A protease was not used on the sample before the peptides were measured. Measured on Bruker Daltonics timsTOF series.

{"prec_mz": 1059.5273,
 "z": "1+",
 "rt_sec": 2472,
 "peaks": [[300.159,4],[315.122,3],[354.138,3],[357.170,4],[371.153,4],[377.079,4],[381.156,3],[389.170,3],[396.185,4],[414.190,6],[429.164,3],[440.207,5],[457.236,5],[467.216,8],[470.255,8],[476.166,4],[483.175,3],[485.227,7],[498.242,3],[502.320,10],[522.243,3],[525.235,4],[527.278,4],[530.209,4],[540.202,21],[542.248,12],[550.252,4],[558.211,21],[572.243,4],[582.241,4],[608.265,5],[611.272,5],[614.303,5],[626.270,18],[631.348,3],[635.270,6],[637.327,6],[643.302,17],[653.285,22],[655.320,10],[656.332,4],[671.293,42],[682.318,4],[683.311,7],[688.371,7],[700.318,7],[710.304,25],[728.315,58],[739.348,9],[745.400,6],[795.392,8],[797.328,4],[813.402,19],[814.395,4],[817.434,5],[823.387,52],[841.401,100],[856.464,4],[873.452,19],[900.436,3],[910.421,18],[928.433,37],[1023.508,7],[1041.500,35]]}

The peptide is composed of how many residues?
Residue count: 12.

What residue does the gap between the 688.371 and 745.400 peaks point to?
The gap amounts to 57.029; the matching residue is glycine (G) at residue mass 57.021.

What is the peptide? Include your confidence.
GEGAGGELGISL (high)

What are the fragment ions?
502.320 is y5, 631.348 is y6, 688.371 is y7, 745.400 is y8, 873.452 is y10, 315.122 is b4, 429.164 is b6, 558.211 is b7, 671.293 is b8, 728.315 is b9, 841.401 is b10, 928.433 is b11, 540.202 is b7-18, 653.285 is b8-18, 710.304 is b9-18, 823.387 is b10-18, 910.421 is b11-18, 530.209 is a7, 643.302 is a8, 700.318 is a9, 813.402 is a10, 900.436 is a11, 1041.500 is precursor-18, 357.170 is int. GGEL, 814.395 is a10+i

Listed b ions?
b4, b6, b7, b8, b9, b10 and b11.

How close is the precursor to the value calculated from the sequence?
Theory gives m/z 1059.5317; the error is then -4.1 ppm.

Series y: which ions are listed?
y5, y6, y7, y8 and y10.